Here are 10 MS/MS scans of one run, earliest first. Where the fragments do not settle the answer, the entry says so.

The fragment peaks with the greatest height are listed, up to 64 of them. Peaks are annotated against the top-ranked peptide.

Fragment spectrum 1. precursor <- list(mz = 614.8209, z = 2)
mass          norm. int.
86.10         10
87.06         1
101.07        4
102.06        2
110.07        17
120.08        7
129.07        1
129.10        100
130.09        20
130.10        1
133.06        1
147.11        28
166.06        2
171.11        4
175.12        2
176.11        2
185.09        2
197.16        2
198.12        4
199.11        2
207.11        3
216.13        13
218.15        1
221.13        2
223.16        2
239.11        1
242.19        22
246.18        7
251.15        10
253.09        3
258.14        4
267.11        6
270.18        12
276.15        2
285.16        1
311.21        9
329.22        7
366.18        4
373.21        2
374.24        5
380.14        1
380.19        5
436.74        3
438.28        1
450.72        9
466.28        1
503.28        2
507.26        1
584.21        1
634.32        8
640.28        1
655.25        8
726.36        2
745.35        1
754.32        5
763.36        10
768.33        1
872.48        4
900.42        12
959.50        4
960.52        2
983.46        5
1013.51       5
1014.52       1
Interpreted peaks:
- 86.10: imm. L/I
- 101.07: internal GA-CO
- 102.06: imm. E
- 110.07: imm. H
- 129.07: internal GA
- 129.10: y1-H2O
- 130.09: y1-NH3
- 147.11: y1
- 171.11: internal AV
- 198.12: b2-H2O
- 199.11: b2-NH3
- 216.13: b2
- 223.16: internal LH-CO
- 239.11: internal HE-CO
- 242.19: internal KL
- 246.18: y2
- 251.15: internal LH
- 267.11: internal HE
- 311.21: b3-H2O
- 329.22: b3
- 374.24: y4
- 380.19: internal LHE
- 438.28: a4
- 450.72: y8++
- 466.28: b4
- 503.28: y5
- 507.26: y9++
- 634.32: y6
- 726.36: b6
- 745.35: y7-H2O
- 763.36: y7
- 900.42: y8
- 983.46: b9
- 1013.51: y9
First choice: SKLHEMEGAVK
Confidence in the match: secure
Cleavages seen: 8 of 10

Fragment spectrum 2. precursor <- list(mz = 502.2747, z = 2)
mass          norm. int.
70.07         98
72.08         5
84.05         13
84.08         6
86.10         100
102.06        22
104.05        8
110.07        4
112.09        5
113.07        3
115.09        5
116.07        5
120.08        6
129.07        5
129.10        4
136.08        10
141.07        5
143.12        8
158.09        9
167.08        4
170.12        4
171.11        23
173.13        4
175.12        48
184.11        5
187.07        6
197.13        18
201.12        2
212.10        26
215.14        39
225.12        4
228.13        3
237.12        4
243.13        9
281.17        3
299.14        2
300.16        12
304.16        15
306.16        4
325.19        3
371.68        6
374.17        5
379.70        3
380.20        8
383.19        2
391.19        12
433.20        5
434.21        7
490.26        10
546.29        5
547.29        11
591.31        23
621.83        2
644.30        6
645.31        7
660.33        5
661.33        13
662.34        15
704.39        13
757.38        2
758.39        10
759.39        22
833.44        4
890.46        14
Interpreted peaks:
- 72.08: imm. V
- 84.05: imm. E-H2O
- 86.10: imm. L/I
- 102.06: imm. E
- 112.09: imm. R-NH3
- 143.12: a2
- 158.09: y1-NH3
- 171.11: b2
- 175.12: y1
- 237.12: y4-NH3++
- 300.16: b3
- 374.17: y3-NH3
- 391.19: y3
- 490.26: y4
- 591.31: y5
- 704.39: y6
- 833.44: y7
- 890.46: y8
First choice: LGELTVTDR
Confidence in the match: secure
Cleavages seen: 7 of 8

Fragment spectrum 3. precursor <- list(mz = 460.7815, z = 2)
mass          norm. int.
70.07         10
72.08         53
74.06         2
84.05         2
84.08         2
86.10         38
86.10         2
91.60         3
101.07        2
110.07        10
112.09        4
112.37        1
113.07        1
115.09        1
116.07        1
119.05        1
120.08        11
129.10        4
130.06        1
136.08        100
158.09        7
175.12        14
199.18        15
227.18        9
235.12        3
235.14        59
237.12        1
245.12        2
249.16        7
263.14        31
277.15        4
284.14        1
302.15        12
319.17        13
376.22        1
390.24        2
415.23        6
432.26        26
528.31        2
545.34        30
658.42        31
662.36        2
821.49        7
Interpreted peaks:
- 72.08: imm. V
- 86.10: imm. L/I
- 112.09: imm. R-NH3
- 136.08: imm. Y
- 158.09: y1-NH3
- 175.12: y1
- 199.18: internal LL-CO
- 227.18: internal LL
- 235.14: a2
- 249.16: internal YL-CO
- 263.14: b2
- 277.15: internal YL
- 302.15: y3-NH3
- 319.17: y3
- 376.22: b3
- 390.24: internal YLL
- 415.23: y4-NH3
- 432.26: y4
- 528.31: y5-NH3
- 545.34: y5
- 658.42: y6
- 821.49: y7
First choice: VYLLIGSR
Confidence in the match: secure
Cleavages seen: 6 of 7

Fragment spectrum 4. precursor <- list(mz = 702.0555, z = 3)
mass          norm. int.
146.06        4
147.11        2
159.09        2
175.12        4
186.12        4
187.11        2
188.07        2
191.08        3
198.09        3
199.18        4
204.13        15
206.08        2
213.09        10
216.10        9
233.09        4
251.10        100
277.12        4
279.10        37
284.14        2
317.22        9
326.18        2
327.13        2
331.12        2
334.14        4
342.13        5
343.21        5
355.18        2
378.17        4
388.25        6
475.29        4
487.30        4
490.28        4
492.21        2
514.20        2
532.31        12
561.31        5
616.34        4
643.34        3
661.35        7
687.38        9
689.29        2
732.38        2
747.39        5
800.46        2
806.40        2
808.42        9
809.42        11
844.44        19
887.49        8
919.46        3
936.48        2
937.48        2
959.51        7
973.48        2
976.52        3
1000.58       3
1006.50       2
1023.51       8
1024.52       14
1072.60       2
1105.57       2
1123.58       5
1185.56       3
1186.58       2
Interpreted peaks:
- 175.12: y1
- 199.18: a2
- 487.30: y4
- 616.34: y5
- 687.38: y6
- 800.46: y7
- 806.40: b7
- 809.42: b15++
- 887.49: y8
- 959.51: b9-NH3
- 976.52: b9
- 1000.58: y9
First choice: ILEAHQNVAQLSLAEAQLR
Confidence in the match: probable
Cleavages seen: 9 of 18
Further peaks fit a co-eluting peptide: DYVSQFEGSALGK, charge 2, m/z 700.84; its peaks: y1 147.11, y2 204.13, b2 279.10, y3 317.22, b3 378.17, y4 388.25, y5 475.29, y6 532.31, y7 661.35, y8 808.42, y9 936.48, y10 1023.51

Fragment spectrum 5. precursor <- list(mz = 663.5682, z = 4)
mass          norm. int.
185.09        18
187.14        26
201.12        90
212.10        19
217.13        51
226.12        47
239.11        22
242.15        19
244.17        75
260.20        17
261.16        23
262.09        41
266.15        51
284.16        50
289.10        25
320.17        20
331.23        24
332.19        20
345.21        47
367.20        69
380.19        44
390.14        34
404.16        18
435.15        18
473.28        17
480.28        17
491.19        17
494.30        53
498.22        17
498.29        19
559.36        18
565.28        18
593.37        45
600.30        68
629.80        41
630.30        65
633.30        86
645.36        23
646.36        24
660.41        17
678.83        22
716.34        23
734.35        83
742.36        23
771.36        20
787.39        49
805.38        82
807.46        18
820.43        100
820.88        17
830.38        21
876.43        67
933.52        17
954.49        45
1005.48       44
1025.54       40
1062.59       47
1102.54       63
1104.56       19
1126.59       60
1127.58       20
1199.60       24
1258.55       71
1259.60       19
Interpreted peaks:
- 242.15: internal VAA
- 244.17: y2
- 345.21: y3
- 380.19: internal LHE
- 390.14: internal TC[+57.0215]Q
- 404.16: b3
- 473.28: y4
- 491.19: internal TC[+57.0215]QT
- 565.28: b9++
- 629.80: b10++
- 633.30: y5
- 716.34: y6-H2O
- 734.35: y6
- 787.39: y7-H2O
- 805.38: y7
- 830.38: y15++
- 876.43: y8
First choice: C[+57.0215]KDLNTFLHEPFSSVAATC[+57.0215]QTPK
Confidence in the match: secure
Cleavages seen: 11 of 22

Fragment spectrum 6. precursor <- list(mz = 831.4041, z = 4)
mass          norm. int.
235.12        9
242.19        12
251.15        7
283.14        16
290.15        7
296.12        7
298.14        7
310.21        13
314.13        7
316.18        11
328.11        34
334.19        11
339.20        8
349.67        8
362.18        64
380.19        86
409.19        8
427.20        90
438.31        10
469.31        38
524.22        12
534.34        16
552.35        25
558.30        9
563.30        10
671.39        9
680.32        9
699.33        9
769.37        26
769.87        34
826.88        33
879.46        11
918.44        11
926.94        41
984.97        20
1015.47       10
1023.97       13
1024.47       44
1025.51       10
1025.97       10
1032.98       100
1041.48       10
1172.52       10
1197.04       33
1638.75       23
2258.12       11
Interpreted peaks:
- 235.12: internal HP
- 242.19: internal LK
- 251.15: internal LH
- 290.15: y2
- 296.12: internal PDT-H2O
- 310.21: internal PVL
- 314.13: internal PDT
- 328.11: internal PDD
- 334.19: internal HPV
- 349.67: y5++
- 362.18: b3-H2O
- 380.19: b3
- 409.19: y3-H2O
- 427.20: y3
- 438.31: internal PVLK
- 524.22: y4-H2O
- 552.35: internal PVLKN
- 558.30: b5-H2O
- 563.30: b10-H2O++
- 671.39: b6-H2O
- 680.32: y5-H2O
- 769.37: y12++
- 769.87: y12++ iso1
- 826.88: y13++
- 918.44: y15-NH3++
- 926.94: y15++
- 1023.97: y17-H2O++
- 1024.47: y17-NH3++
- 1032.98: y17++
First choice: ELHPVLKNPDDPDTVDVIMHMLDRDHDR
Confidence in the match: probable
Cleavages seen: 8 of 27

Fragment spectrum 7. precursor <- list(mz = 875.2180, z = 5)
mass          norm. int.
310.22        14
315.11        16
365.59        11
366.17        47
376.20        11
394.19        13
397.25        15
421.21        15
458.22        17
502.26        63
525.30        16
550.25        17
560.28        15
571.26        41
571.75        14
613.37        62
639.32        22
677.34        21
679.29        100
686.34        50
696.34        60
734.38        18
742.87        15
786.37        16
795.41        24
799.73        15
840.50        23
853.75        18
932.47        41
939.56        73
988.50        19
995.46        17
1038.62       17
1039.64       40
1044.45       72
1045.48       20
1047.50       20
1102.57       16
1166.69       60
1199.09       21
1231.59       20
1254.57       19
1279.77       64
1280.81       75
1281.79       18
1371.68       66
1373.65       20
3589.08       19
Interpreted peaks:
- 315.11: internal C[+57.0215]GP
- 366.17: b3
- 421.21: internal PPPE
- 458.22: b8++
- 502.26: y4
- 550.25: internal PPPEE
- 560.28: b5
- 571.26: b10++
- 639.32: y5
- 677.34: b12++
- 679.29: internal PPPEEE
- 686.34: y12++
- 696.34: y6
- 734.38: y13-NH3++
- 742.87: y13++
- 786.37: b7
- 795.41: y7
- 932.47: y8
- 995.46: y17-NH3++
- 1044.45: b9
- 1047.50: y9
- 1371.68: y12
First choice: DHLPPPEEEPLVLM[+15.9949]C[+57.0215]GPPPMIQYAC[+57.0215]LPNLDHVGHPTER
Confidence in the match: uncertain
Alternative assignments: DHLPPPEEEPLVLMC[+57.0215]GPPPM[+15.9949]IQYAC[+57.0215]LPNLDHVGHPTER [uncertain]
The fragments leave the site open.

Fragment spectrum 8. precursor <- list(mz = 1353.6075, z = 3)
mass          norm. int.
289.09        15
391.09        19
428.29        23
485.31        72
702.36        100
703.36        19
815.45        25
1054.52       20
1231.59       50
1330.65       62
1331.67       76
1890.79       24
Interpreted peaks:
- 289.09: internal C[+57.0215]Q
- 391.09: internal C[+57.0215]DD
- 428.29: y4
- 485.31: y5
- 702.36: y7
- 815.45: y8
- 1054.52: y10-NH3
- 1231.59: y11
- 1330.65: y12
First choice: VEIWHGGSWGTVC[+57.0215]DDSWDLDDAQVVC[+57.0215]QQLGC[+57.0215]GPALK
Confidence in the match: uncertain

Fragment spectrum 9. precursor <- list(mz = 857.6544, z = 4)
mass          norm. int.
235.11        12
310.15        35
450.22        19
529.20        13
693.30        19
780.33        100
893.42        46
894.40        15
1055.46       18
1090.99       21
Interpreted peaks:
- 310.15: b3
- 450.22: y4
- 693.30: y6
- 780.33: y7
- 893.42: y8
First choice: TAHYGM[+15.9949]LFDEYQGLSHLEALEILSNESESK
Confidence in the match: uncertain

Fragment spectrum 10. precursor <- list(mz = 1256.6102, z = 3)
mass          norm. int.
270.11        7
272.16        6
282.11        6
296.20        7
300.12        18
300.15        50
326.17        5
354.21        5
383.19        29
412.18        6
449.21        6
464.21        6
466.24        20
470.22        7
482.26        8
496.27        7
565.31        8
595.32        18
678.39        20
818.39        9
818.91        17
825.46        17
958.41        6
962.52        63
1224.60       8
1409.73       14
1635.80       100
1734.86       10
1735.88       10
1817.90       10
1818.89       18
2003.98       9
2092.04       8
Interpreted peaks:
- 272.16: a3
- 282.11: internal PDS-H2O
- 300.12: internal PDS
- 300.15: b3
- 326.17: internal VPE
- 383.19: internal VPEG
- 412.18: internal PEGQ
- 449.21: y3-NH3
- 466.24: y3
- 496.27: b5-H2O
- 565.31: y4
- 678.39: y5
- 818.39: y13++
- 825.46: y6
- 962.52: y7
- 1224.60: y9
- 1635.80: y13
- 1734.86: y14
- 1817.90: y15-CH4SO
- 1818.89: y32-H2O++
- 2003.98: y16-CH4SO
First choice: LGELTVTDATPDSLSLSWM[+15.9949]VPEGQFDHFLVQYR
Confidence in the match: probable
Cleavages seen: 9 of 32

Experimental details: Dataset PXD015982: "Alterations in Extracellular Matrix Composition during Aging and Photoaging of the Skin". Organism: Homo sapiens. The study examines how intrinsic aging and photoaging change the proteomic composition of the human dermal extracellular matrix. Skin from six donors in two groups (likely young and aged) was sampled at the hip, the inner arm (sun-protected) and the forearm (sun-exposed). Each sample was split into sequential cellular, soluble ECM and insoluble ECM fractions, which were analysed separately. Sample conditions: material: skin, hip; extract: cellular fraction (NaCl/CHAPS). Protease: trypsin. Run on LTQ Orbitrap Velos.